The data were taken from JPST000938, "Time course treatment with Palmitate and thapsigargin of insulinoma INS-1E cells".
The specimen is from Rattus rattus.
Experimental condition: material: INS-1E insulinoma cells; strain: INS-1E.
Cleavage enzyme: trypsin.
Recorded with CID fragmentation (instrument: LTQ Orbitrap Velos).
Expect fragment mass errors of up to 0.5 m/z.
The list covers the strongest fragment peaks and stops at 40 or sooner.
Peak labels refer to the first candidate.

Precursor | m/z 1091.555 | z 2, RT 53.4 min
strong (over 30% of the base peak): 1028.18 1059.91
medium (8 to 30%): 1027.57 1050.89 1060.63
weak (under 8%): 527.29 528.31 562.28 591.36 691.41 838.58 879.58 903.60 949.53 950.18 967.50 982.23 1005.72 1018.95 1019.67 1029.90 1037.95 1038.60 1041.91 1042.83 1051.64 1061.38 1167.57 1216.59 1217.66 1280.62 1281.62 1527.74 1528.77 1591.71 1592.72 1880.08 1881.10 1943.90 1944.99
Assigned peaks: 562.28 b3, 591.36 y4, 691.41 b4, 1167.57 b8, 1280.62 b9, 1281.62 b9 isotope, 1591.71 b12, 1592.72 b12 isotope
Interpretation: [iTRAQ8plex]-GAEEM[Oxidation]ETVIPVDIM[Oxidation]RR
Confidence in the match: 0.90
PTMs: an iTRAQ 8-plex tag on the N-terminus, oxidation on M5 and oxidation on M14; Molecular formula: C84[13C]7H156N25[15N]O31S2; Intensity explained: 10%; Bond coverage: 5 of 15; Protein: Parkinson disease protein 7 homolog (Park7, O88767)